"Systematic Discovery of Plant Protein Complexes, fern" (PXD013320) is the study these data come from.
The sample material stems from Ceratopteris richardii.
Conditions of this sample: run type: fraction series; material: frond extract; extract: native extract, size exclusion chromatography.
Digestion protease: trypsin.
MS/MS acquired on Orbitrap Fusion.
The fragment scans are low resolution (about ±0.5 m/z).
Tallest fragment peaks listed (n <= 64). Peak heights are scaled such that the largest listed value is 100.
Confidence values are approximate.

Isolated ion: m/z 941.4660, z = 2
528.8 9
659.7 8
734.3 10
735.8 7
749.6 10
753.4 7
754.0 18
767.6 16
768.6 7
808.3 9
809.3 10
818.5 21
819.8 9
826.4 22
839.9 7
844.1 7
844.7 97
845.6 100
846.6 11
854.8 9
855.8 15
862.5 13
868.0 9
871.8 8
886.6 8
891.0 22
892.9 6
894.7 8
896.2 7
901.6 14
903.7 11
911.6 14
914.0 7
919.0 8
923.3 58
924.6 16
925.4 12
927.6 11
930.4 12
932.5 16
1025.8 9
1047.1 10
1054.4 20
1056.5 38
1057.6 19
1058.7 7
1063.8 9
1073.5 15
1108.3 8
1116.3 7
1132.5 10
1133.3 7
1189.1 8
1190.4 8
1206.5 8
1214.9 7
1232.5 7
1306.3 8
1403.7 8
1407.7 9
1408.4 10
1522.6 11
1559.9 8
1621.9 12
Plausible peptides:
1. FIYESGEPSNGILDVNK (prob. 90%)
Modified residues: none; Molecular formula: C84H128N20O29; Calculated monoisotopic mass: 1880.9156 Da; Mass error: +1.0 ppm; Share of listed intensity explained: 23%; Bonds covered: 5 of 16; Protein match: MBD domain-containing protein (KP509_14G023800, A0A8T2T6B2); Position in protein: 620-636; Residues whose order the peaks leave open: I2-E7, S9-L13, V15-K17
Labelled peaks:
528.8 9 y10++
659.7 8 n/a
734.3 10 n/a
735.8 7 n/a
749.6 10 n/a
753.4 7 n/a
754.0 18 n/a
767.6 16 n/a
768.6 7 n/a
808.3 9 b7-H2O
809.3 10 n/a
818.5 21 n/a
819.8 9 n/a
826.4 22 b7
839.9 7 n/a
844.1 7 n/a
844.7 97 n/a
845.6 100 n/a
846.6 11 n/a
854.8 9 n/a
855.8 15 n/a
862.5 13 n/a
868.0 9 y16++
871.8 8 n/a
886.6 8 n/a
891.0 22 n/a
892.9 6 n/a
894.7 8 n/a
896.2 7 n/a
901.6 14 n/a
903.7 11 n/a
911.6 14 n/a
914.0 7 n/a
919.0 8 n/a
923.3 58 b8
924.6 16 n/a
925.4 12 n/a
927.6 11 n/a
930.4 12 n/a
932.5 16 precursor-H2O++
1025.8 9 n/a
1047.1 10 n/a
1054.4 20 n/a
1056.5 38 y10
1057.6 19 y10 M+1
1058.7 7 n/a
1063.8 9 n/a
1073.5 15 n/a
1108.3 8 n/a
1116.3 7 n/a
1132.5 10 n/a
1133.3 7 n/a
1189.1 8 n/a
1190.4 8 n/a
1206.5 8 n/a
1214.9 7 n/a
1232.5 7 n/a
1306.3 8 n/a
1403.7 8 n/a
1407.7 9 b13
1408.4 10 n/a
1522.6 11 b14
1559.9 8 n/a
1621.9 12 b15 or y15